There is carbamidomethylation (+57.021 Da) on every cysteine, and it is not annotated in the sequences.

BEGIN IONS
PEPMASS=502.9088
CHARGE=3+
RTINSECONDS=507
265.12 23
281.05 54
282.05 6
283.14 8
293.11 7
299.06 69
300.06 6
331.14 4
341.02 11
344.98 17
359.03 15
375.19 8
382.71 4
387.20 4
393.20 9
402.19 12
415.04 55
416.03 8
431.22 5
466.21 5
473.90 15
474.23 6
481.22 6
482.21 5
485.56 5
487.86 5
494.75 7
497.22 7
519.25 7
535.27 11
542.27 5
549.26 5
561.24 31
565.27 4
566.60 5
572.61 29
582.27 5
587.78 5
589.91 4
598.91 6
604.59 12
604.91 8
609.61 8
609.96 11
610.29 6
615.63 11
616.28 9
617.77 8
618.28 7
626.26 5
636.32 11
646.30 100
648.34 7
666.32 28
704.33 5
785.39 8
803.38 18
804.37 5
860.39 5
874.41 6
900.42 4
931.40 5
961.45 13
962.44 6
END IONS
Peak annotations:
375.19: y3
666.32: y5
803.38: y6
402.19: y6++
874.41: y7
961.45: y8
481.22: y8++
561.24: y9++
617.77: y10++
646.30: y11++
473.90: y12+++
704.33: b7
616.28: b6-NH3
331.14: int GLC
Assignment: SKGLCSAHYQAER 99%
Modifications: only the fixed ones; Elemental formula: C62H99N21O21S; Intensity explained: 33%; Cleavages seen: 9 of 12; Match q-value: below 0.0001; Protein match: Vegetative protein (MXAN_2650, Q1D904); Precursor neutral mass: 1505.705 Da

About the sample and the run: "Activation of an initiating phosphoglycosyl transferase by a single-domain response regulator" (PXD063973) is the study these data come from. Sample species: Myxococcus xanthus DK 1622. The sample: strain: DK1622 background; material: cells. Protease used: trypsin. Note that the data were acquired on Orbitrap Exploris 480 with HCD fragmentation.